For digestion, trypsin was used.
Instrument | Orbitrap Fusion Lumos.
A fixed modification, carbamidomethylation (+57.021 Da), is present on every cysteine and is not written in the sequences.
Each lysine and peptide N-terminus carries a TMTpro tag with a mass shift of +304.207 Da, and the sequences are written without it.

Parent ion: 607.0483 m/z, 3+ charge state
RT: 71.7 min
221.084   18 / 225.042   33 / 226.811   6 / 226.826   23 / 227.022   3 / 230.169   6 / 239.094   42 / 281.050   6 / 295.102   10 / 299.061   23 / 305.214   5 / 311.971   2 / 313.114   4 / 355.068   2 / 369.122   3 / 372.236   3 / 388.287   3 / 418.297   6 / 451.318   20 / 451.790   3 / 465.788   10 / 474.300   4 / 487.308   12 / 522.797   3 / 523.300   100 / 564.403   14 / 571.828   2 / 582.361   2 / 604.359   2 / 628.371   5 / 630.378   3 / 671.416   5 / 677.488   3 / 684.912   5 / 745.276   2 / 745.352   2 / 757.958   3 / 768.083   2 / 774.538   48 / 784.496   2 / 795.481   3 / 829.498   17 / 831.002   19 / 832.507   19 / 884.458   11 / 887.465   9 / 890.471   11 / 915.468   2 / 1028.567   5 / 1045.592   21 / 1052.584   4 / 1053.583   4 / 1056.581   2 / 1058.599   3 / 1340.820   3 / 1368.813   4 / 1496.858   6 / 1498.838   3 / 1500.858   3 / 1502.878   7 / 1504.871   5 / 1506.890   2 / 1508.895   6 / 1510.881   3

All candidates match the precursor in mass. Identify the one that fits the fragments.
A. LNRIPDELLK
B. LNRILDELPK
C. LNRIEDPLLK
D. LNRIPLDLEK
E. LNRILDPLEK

Answer: C, LNRIEDPLLK. Matched b and y fragment ions: 8 for A, 4 for B, 12 for C, 4 for D and 4 for E.

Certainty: 99%
Fragment ions: 305.214 cleaved tag, 418.297 b1, 451.318 y1, 465.788 b5²⁺, 523.300 b6²⁺, 564.403 y2, 571.828 b7²⁺, 628.371 b8²⁺, 671.416 b3-NH3, 677.488 y3, 684.912 b9²⁺, 774.538 y4, 784.496 b4-NH3, 1028.567 b6-NH3, 1045.592 b6, 1340.820 a9, 1368.813 b9